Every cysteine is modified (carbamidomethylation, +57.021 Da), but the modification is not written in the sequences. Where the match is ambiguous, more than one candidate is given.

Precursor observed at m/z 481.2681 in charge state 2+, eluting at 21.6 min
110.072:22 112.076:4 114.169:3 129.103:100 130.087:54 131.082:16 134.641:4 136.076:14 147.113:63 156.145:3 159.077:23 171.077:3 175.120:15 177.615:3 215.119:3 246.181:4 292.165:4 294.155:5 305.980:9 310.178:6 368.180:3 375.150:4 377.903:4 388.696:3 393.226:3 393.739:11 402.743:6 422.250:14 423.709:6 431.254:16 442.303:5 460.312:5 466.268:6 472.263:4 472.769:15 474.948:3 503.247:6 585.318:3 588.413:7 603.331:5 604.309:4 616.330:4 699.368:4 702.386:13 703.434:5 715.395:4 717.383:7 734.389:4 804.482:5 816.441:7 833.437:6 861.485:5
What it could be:
1) KMVHGVYK (0.99)
Modified residues: none; Formula: C44H72N12O10S; Calculated mass: 960.5215 Da; Backbone bonds with an ion: 6 of 7; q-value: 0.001; Source protein: NADH dehydrogenase [ubiquinone] 1 beta subcomplex subunit 6 (NDUFB6, O95139); Protein's organism: Homo sapiens; Stretches of unproven order: G5-V6
Identified fragments: {"110.072": "imm H", "129.103": "y1-H2O+", "130.087": "y1-NH3+", "136.076": "imm Y", "147.113": "y1+", "292.165": "y2-H2O+", "294.155": "internal-VHG", "310.178": "y2+", "393.226": "internal-VHGV", "466.268": "y4+", "472.263": "p-H2O++", "603.331": "y5+", "702.386": "y6+", "833.437": "y7+"}
Probable second peptide in the scan: TGTDKTLVK (2+), giving b2+ 159.077, y2+ 246.181, b4+ 375.150, y4+ 460.312, b5+ 503.247, y5+ 588.413, y6+ 703.434, b7+ 717.383, y7+ 804.482

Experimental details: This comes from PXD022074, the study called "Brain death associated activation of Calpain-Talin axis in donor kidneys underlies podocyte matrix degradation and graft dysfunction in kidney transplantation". Material from Homo sapiens was analysed. Sample details: run type: fraction series; material: kidney cortex biopsy, pooled; fraction: gel slice 22. Proteins were proteolysed with trypsin. The mass spectrometer used for acquisition was Q Exactive HF.